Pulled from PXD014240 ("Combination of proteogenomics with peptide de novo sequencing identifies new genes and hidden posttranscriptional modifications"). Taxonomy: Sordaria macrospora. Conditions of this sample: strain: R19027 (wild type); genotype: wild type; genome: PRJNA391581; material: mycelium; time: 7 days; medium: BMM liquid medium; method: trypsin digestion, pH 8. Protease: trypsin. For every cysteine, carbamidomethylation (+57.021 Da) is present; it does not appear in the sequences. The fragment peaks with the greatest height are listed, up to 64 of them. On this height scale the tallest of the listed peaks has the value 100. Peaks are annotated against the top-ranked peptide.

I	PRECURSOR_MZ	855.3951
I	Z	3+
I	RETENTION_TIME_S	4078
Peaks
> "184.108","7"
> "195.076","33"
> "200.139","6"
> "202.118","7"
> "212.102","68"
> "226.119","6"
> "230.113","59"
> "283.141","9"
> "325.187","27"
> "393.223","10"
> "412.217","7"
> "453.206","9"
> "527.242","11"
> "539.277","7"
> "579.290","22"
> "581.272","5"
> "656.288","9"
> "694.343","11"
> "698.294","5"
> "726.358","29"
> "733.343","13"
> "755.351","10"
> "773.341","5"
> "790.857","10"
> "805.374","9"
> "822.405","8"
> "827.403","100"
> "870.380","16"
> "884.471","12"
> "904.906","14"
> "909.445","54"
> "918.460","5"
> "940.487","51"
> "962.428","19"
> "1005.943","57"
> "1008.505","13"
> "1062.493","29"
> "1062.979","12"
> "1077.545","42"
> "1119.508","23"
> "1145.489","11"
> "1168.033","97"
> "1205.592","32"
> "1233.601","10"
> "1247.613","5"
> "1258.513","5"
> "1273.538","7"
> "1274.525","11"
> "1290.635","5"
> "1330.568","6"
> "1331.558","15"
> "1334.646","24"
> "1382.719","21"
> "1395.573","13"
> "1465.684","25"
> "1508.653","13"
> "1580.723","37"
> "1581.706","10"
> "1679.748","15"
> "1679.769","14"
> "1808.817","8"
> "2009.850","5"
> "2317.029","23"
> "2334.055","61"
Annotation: 202.118 = a2; 212.102 = b2-18; 226.119 = internal QP; 230.113 = b2; 325.187 = internal PNL; 393.223 = y3; 412.217 = internal PNLS; 527.242 = internal PNLSD; 539.277 = y9^2; 579.290 = y5; 656.288 = internal PNLSDE; 726.358 = y6; 733.343 = y12^2; 790.857 = y13^2; 827.403 = y7; 904.906 = y15^2; 940.487 = y8; 962.428 = y16^2; 1005.943 = y17^2; 1062.493 = y18^2; 1077.545 = y9; 1119.508 = y19^2; 1168.033 = y20^2; 1205.592 = y10; 1334.646 = y11; 1465.684 = y12; 1580.723 = y13; 1679.769 = y14; 1808.817 = y15; 2317.029 = y20-18
Ranked matches: {"TQPNLSDEVDMEQHITFGEFAR": "99%"}
Mods: none; Chemical formula: C110H166N30O39S; Monoisotopic mass: 2563.1649 Da; Mass error: -0.6 ppm; Intensity explained: 67%; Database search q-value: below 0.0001; From protein: Clavaminate synthase-like protein (SMACR_05800, A0A8S8ZLS0); Organism: Sordaria macrospora; Measured neutral mass: 2563.163 Da